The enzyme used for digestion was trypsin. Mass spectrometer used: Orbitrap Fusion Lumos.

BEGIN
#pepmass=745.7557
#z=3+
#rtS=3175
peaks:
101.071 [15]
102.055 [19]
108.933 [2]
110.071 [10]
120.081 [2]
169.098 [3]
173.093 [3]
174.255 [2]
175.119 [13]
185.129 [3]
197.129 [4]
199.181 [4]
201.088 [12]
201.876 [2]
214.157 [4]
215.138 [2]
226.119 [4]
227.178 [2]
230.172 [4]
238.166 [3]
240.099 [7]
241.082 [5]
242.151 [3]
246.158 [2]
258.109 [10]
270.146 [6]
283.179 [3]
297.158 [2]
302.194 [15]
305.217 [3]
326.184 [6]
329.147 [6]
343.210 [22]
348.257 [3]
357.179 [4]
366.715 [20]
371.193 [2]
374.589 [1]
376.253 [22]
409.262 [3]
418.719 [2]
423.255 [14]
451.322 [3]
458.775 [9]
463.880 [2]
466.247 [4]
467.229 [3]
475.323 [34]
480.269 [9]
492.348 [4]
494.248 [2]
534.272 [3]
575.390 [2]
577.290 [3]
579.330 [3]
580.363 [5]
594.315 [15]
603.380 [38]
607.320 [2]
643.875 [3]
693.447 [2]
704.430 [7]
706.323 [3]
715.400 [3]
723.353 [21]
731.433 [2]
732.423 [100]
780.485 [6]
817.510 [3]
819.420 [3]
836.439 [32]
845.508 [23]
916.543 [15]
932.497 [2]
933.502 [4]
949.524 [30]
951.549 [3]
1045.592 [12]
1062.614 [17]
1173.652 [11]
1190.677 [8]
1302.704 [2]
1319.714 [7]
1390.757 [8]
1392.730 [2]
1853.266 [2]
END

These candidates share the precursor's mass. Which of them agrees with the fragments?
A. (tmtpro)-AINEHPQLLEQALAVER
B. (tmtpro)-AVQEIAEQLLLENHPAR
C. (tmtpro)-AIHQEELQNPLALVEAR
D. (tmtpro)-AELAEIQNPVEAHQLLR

It's B: (tmtpro)-AVQEIAEQLLLENHPAR.

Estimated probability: 99%
Marked peaks:
101.07,Q immonium
102.06,E immonium
110.07,H immonium
169.10,int PA
173.09,int AE-CO
175.12,y1
185.13,int IA
199.18,int LL-CO
201.09,int AE
214.16,int QL-CO
227.18,int LL
240.10,int QE-H2O
242.15,int QL
246.16,y2
258.11,int QE
305.22,cleaved tag
326.18,y3-NH3
329.15,int AEQ
343.21,y3
348.26,a1
357.18,int VQE
371.19,int QEI
376.25,b1
418.72,y7++
475.32,b2
480.27,y4
575.39,a3
577.29,y5-NH3
594.32,y5
603.38,b3
704.43,a4
706.32,y6-NH3
715.40,b4-NH3
723.35,y6
732.42,b4
817.51,a5
819.42,y7-NH3
836.44,y7
845.51,b5
916.54,b6
932.50,y8-NH3
949.52,y8
1045.59,b7
1062.61,y9
1173.65,b8
1190.68,y10
1302.70,y11-NH3
1319.71,y11
1390.76,y12